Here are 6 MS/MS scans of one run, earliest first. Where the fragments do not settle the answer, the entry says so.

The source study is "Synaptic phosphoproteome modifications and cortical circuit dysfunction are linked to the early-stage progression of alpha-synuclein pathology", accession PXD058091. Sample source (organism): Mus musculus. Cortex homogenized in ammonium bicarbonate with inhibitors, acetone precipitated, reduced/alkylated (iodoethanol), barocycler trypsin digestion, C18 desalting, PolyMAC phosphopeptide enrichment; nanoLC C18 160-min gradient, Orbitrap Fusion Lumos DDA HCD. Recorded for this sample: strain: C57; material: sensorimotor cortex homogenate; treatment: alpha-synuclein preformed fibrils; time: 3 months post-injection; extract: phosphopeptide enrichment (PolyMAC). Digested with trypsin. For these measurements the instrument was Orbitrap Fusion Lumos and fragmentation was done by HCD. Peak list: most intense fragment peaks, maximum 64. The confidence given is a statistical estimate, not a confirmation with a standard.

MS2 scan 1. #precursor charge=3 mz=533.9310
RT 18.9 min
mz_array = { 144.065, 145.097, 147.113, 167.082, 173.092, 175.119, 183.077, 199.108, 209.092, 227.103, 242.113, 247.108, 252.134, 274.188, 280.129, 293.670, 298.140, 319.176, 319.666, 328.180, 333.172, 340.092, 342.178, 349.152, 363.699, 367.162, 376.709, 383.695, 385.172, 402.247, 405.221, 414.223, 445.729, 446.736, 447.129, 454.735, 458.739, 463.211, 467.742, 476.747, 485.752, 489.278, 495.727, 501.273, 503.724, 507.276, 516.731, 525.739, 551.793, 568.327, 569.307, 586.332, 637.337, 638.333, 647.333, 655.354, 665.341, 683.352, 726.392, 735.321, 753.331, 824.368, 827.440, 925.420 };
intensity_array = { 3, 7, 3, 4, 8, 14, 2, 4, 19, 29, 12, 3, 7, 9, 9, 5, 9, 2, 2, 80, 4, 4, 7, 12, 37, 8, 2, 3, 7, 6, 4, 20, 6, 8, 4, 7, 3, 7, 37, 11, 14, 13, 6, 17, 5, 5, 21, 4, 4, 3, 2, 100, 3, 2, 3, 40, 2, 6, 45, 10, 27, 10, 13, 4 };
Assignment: SS(ph)PAPTPRASEPILP 10%; or SSPAPT(ph)PRASEPILP 5%; or SSPAPTPRAS(ph)EPILP 5%
The peaks do not settle the modification site.
Peak annotations, taking the likeliest candidate:
  726.392 y7
  655.354 y6
  467.742 b10-H3PO4^2+
  516.731 b10^2+
  501.273 p-H3PO4^3+
  385.172 ASEP internal
  568.327 y5
  637.337 b13-H3PO4^2+

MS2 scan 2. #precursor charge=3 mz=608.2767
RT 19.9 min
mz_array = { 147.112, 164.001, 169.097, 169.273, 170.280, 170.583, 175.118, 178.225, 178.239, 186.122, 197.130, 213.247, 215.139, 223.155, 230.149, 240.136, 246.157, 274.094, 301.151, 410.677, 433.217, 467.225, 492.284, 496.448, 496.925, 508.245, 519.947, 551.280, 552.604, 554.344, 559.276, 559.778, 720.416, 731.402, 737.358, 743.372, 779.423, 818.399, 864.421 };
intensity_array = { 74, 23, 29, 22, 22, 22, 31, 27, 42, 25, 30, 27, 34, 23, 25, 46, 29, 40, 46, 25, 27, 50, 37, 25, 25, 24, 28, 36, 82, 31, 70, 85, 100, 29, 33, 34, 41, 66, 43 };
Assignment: not identified

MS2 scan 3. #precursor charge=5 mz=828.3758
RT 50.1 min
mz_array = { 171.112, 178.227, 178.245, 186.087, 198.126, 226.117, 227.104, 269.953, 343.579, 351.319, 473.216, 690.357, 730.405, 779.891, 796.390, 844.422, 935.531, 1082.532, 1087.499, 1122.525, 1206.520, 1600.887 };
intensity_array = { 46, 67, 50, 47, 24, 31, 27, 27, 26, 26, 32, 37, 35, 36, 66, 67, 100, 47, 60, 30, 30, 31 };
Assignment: unidentified

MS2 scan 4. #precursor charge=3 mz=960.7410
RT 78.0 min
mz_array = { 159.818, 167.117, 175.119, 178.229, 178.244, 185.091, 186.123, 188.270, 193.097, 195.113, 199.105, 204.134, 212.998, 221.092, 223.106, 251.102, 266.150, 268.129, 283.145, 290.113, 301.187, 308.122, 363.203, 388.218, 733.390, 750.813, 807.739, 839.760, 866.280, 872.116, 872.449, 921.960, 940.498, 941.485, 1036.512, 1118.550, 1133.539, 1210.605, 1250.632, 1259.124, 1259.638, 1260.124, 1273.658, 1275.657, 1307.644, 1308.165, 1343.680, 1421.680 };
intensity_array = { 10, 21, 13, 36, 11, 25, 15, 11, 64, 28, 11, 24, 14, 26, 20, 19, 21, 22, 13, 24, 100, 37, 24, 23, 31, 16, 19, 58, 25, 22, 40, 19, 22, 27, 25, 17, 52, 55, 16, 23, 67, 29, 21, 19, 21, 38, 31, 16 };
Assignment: unknown

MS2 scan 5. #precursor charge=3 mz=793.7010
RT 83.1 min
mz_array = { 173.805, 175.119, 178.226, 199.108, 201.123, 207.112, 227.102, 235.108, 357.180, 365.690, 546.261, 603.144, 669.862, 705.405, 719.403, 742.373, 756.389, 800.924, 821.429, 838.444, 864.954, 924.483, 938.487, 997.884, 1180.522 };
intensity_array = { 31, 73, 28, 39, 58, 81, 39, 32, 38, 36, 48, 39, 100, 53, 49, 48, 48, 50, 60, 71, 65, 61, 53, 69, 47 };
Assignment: unidentified

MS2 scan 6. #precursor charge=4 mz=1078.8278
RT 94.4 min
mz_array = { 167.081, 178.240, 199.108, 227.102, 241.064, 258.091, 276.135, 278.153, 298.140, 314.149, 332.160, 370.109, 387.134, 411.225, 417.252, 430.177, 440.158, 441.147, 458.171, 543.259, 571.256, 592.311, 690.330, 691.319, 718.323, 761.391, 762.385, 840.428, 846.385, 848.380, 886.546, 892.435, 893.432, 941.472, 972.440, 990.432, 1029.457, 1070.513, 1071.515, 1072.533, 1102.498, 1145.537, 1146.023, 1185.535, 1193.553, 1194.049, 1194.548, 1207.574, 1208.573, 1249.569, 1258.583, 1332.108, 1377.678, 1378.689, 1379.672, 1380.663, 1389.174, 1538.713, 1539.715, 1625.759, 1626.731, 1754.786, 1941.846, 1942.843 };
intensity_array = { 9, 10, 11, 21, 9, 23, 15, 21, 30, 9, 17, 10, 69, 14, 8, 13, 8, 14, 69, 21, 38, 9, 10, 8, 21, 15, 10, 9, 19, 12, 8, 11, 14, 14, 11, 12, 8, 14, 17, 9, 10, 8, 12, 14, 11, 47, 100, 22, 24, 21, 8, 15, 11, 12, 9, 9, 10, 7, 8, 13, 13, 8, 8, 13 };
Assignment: not identified